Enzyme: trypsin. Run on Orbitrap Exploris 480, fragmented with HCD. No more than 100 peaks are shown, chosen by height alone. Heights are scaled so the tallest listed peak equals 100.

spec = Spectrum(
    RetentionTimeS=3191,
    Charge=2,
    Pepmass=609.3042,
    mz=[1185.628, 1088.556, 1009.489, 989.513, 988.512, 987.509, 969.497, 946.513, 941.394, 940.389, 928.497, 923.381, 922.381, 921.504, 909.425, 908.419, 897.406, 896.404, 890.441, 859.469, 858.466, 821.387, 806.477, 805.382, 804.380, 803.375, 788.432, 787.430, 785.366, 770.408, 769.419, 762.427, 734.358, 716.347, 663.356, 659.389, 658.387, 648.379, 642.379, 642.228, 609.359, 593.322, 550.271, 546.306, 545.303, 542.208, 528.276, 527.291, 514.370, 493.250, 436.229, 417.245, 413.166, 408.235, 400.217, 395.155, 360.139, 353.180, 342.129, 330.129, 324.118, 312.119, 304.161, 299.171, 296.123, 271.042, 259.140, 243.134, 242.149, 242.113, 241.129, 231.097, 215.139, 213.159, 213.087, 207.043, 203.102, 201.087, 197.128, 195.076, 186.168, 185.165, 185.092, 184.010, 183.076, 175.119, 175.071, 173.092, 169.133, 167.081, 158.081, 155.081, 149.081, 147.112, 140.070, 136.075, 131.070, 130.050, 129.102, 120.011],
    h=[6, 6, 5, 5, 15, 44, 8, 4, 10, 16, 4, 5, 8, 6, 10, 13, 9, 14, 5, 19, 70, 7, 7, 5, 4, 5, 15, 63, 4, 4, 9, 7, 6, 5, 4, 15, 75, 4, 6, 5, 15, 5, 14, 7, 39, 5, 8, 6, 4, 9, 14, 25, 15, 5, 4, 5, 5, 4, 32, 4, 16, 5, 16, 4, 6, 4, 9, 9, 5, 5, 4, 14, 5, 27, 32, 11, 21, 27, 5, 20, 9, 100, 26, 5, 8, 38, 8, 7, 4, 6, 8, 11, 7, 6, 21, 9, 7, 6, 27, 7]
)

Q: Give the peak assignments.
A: 175.119 is y1 +R | 304.161 is y2 +E | 417.245 is y3 +L | 545.303 is y4 +Q | 658.387 is y5 +L | 787.430 is y6 +E | 858.466 is y7 +A | 987.509 is y8 +E | 1088.556 is y9 +T | 231.097 is b2 +ET | 360.139 is b3 +E | 400.217 is y3-NH3 | 527.291 is y4-H2O | 528.276 is y4-NH3 | 769.419 is y6-H2O | 770.408 is y6-NH3 | 969.497 is y8-H2O | 213.087 is b2-H2O | 342.129 is b3-H2O | 413.166 is b4-H2O | 542.208 is b5-H2O | 203.102 is a2 | 173.092 is int. EA-CO | 183.076 is int. EA-H2O | 201.087 is int. EA | 215.139 is int. EL-CO | 242.149 is int. LQ | 243.134 is int. EL | 312.119 is int. EAE-H2O | 330.129 is int. EAE | 546.306 is y4 M+1 | 659.389 is y5 M+1 | 788.432 is y6 M+1 | 859.469 is y7 M+1 | 988.512 is y8 M+1 | 989.513 is y8 M+2

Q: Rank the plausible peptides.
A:
* ETEAELQLER | 99%

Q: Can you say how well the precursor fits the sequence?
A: Theoretical m/z = 609.3040, thus error = +0.2 ppm.